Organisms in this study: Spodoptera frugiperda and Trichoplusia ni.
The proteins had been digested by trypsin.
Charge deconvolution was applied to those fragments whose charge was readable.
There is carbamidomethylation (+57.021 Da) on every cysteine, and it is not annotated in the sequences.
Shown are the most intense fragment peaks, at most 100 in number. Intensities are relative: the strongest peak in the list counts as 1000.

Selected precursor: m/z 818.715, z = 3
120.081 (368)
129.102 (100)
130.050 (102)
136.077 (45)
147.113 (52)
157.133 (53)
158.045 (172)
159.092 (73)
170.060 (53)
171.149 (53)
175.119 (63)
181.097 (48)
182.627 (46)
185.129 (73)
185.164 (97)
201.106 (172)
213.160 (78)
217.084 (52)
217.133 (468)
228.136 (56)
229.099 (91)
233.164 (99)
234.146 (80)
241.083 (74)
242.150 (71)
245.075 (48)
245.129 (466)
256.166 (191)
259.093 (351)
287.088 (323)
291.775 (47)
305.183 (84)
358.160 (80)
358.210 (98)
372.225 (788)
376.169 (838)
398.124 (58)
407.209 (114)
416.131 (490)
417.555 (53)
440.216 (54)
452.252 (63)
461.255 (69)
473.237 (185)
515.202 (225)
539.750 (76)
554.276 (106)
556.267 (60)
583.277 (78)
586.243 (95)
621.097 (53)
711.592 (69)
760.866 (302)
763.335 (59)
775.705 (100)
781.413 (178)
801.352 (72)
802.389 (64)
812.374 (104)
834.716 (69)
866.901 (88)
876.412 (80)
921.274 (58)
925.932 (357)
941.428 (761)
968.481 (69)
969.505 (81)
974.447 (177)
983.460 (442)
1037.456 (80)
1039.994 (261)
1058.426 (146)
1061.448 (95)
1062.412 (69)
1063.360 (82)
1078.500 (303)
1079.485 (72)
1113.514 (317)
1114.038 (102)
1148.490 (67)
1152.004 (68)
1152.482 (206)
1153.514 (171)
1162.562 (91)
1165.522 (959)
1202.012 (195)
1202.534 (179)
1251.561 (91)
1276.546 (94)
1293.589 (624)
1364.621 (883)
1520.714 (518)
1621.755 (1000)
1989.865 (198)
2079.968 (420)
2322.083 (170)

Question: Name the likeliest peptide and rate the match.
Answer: MPFIDTQTGVAQSHCNLFMTR
Estimated confidence: 0.99

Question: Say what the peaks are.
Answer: 175.12 y1 | 407.21 y3 | 554.28 y4 | 781.41 y6 | 941.43 y7 | 1078.50 y8 | 539.75 y8²⁺ | 1165.52 y9 | 583.28 y9²⁺ | 1293.59 y10 | 1364.62 y11 | 1520.71 y13 | 760.87 y13²⁺ | 1621.76 y14 | 925.93 y16²⁺ | 983.46 y17²⁺ | 1039.99 y18²⁺ | 1113.51 y19²⁺ | 229.10 b2 | 376.17 b3 | 1061.45 y8-NH3 | 1148.49 y9-NH3 | 1276.55 y10-NH3 | 802.39 y14-H2O²⁺ | 866.90 y15-NH3²⁺ | 358.16 b3-H2O | 974.45 b9-NH3 | 201.11 a2 | 217.08 int DT | 217.13 int PF-CO | 228.14 int NL | 245.13 int PF | 358.21 int PFI | 120.08 Imm-F

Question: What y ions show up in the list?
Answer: y1, y3, y4, y6, y7, y8, y9, y10, y11, y13, y14, y16, y17, y18 and y19.

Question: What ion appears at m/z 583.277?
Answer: Assignment for m/z 583.277: y9²⁺, i.e. the last 9 residues (SHCNLFMTR), charge 2+.